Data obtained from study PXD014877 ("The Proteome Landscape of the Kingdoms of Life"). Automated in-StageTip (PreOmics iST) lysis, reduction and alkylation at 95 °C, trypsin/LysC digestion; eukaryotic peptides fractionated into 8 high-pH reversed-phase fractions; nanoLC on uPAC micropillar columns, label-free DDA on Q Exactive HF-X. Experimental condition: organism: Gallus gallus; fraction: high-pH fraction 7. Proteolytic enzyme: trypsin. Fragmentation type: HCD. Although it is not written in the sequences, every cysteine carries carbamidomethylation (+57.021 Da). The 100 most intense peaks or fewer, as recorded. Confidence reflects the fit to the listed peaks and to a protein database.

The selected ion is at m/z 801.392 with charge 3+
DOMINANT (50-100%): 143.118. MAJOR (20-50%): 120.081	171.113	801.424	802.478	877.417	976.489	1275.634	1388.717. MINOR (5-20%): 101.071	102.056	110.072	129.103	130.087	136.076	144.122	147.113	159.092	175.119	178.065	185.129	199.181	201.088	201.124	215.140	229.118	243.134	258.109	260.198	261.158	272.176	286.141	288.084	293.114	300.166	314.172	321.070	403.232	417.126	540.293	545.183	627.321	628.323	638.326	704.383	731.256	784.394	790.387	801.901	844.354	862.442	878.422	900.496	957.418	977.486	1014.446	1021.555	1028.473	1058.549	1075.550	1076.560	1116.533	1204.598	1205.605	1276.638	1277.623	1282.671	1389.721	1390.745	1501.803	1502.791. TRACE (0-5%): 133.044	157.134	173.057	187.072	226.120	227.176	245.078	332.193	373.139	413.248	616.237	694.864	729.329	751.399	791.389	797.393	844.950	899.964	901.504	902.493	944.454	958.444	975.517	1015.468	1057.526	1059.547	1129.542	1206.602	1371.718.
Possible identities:
  AVDGDEQWILAEVVSYSHAANK (confidence 0.99)
Backbone bonds with an ion: 16 of 21; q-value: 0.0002; Protein match: SAGA-associated factor 29 (SGF29, Q5ZL38); Location: 168-189; Organism: Gallus gallus; Measured neutral mass: 2401.154 Da; Stretches of unproven order: A1-V2, G4-W8
Fragment annotation: a2 (143.118), y8 (877.417), b2 (171.113), y13 (1388.717), y12 (1275.634), y9 (976.489), y13 isotope (1389.721), Imm-Y (136.076), y12 isotope (1276.638), y6 (627.321), y11 (1204.598), y10 (1075.550), y9 isotope (977.486), y1-H2O (129.103), y8 isotope (878.422), y1 (147.113), Imm-W (159.092), y14 (1501.803), y7 (790.387), y10 isotope (1076.560), int. EV-CO (201.124), int. DGD (288.084), y11 isotope (1205.605), Imm-Q (101.071), b3 (286.141), Imm-H (110.072), y5 (540.293), int. EQ (258.109), Imm-E (102.056), int. EV (229.118), int. DGDE (417.126), y4 (403.232), a2 isotope (144.122), int. AE (201.088), int. LAE (314.172), y2 (261.158), int. LA (185.129), b9 (1014.446), y12(2+) (638.326), y6 isotope (628.323), int. IL-CO (199.181), y1-NH3 (130.087), y20(2+) (1116.533), int. IL (227.176), int. DG (173.057), y7 isotope (791.389), int. LA-CO (157.134), y13(2+) (694.864), int. DE (245.078), y11 2nd isotope (1206.602), y3 (332.193), y16-NH3(2+) (899.964), int. DEQ (373.139), y14(2+) (751.399)